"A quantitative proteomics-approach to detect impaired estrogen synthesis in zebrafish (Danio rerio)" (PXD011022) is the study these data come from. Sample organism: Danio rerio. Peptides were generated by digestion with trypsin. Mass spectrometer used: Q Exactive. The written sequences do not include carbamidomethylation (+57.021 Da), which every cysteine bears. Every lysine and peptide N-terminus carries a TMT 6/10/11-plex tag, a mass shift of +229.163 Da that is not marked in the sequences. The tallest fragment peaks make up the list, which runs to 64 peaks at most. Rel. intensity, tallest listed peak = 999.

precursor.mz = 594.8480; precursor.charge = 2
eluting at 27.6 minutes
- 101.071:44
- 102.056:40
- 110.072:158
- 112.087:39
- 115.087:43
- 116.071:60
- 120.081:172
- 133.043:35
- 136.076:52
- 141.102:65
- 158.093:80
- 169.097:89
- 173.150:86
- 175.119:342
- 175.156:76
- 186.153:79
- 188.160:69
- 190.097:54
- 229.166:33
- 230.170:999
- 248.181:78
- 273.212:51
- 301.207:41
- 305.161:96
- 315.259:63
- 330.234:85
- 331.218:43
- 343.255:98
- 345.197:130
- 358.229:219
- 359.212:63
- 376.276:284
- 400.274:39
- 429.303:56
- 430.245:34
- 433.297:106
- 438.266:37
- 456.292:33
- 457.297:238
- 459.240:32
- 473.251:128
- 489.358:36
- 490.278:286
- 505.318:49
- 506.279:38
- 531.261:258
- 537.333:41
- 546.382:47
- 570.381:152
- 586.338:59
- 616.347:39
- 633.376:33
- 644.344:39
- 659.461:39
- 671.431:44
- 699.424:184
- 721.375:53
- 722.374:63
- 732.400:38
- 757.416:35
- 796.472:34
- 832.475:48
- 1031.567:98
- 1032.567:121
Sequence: QVLEPAFR, 0.99
Mods: only the fixed ones; Calculated mass: 1187.6865 Da; Mass error: -4.3 ppm; Bond coverage: 6 of 7; Protein's organism: Danio rerio
Matched peaks: 230.170 = whole tag; 175.119 = y1; 490.278 = y4; 457.297 = b2; 358.229 = b1; 699.424 = b4; 120.081 = immonium F; 570.381 = b3; 473.251 = y4-NH3; 305.161 = y2-NH3; 330.234 = a1; 158.093 = y1-NH3; 586.338 = parent-NH3^2+; 429.303 = a2; 101.071 = immonium Q; 671.431 = a4; 102.056 = immonium E; 112.087 = immonium R-NH3; 732.400 = y6; 796.472 = b5
Another precursor seems to contribute: DADILGK (2+, m/z 595.36): 376.276 = y1; 433.297 = y2; 531.261 = b3; 546.382 = y3; 644.344 = b4; 659.461 = y4